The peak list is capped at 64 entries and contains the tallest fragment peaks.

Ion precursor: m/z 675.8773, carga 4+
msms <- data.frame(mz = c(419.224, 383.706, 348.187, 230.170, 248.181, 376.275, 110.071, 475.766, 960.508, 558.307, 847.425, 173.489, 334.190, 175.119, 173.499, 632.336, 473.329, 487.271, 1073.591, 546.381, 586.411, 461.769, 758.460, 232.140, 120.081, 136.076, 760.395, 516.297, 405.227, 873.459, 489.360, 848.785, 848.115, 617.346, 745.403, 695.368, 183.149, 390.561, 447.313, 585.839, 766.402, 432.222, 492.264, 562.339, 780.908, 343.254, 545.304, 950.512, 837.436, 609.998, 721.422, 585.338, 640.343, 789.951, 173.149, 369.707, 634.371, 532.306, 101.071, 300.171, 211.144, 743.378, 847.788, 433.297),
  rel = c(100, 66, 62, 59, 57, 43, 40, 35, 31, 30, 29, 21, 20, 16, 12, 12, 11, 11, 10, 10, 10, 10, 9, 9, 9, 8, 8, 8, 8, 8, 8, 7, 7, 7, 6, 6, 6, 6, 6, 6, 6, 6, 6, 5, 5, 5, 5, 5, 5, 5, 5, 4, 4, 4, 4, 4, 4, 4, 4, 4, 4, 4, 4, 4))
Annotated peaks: 101.071 Imm-Q; 230.170 cleaved tag; 376.275 y1; 489.360 y2; 516.297 b4; 545.304 y10-H2O²⁺; 546.381 y3; 617.346 b5; 745.403 b6; 873.459 b7
Peptide candidates:
* [+229.1629]-ASGATQQPLLAQTPAASSGSTGLK[+229.1629]	0.90
Modified residues: a TMT 6/10/11-plex tag on the N-terminus and a TMT 6/10/11-plex tag on K24
Elemental formula: C110[13C]8H200N30[15N]2O39
Calculated mass: 2699.4860 Da
Explained intensity: 17%
Bonds covered: 7 of 23
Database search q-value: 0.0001
Measured neutral mass: 2699.480 Da
Order taken from the database: A1-A4, P8-T21
Likely also present: [+229.1629]-QEAHAALILSQSLAEGR (3+, m/z 675.04): 175.119 y1; 232.140 y2; 432.222 y4; 487.271 b2; 558.307 b3; 632.336 y6; 695.368 b4; 760.395 y7; 766.402 b5; 837.436 b6; 847.425 y8; 960.508 y9; 1073.591 y10

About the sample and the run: In terms of species, the sample is from Sus scrofa domesticus. Recorded for this sample: strain: Large White; material: myocardial tissue. Digestion of the proteins employed trypsin. The spectra come from Orbitrap Fusion, and fragmentation was by HCD.